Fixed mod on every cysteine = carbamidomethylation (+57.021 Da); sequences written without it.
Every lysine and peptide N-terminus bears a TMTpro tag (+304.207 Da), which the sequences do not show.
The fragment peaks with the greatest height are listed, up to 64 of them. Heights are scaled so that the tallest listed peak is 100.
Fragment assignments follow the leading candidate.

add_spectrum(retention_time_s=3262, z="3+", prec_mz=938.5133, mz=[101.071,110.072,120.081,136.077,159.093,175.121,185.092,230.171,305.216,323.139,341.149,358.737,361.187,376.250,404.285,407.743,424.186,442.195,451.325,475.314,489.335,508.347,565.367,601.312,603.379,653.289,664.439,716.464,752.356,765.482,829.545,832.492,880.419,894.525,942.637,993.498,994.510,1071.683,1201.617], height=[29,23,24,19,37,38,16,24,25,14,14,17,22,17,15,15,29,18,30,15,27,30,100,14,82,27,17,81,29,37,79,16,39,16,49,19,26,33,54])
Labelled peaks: 451.325 (y1) | 508.347 (y2) | 565.367 (y3) | 664.439 (y4) | 765.482 (y5) | 894.525 (y6) | 376.250 (b1) | 489.335 (b2) | 603.379 (b3) | 716.464 (b4) | 829.545 (b5) | 942.637 (b6) | 1071.683 (b7) | 159.093 (imm W) | 305.216 (intact tag)
Putative peptide: AINILLEGNSDTTSWETVGGK
Probability: 0.99
Mods: only the fixed ones
Precursor error: +2.7 ppm
Intensity explained: 54%
Cleavages seen: 13 of 20
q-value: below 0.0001
Protein: Ubiquitin-associated protein 2 (Ubap2, Q91VX2)
Neutral mass: 2812.518 Da
Order not shown by the fragments: G8-W15

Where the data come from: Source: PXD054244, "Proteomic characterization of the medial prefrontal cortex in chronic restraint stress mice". In terms of species, the sample is from Mus musculus. Sample conditions: material: medial prefrontal cortex. Proteolytic enzyme: trypsin. Analysis was carried out on Orbitrap Fusion Lumos.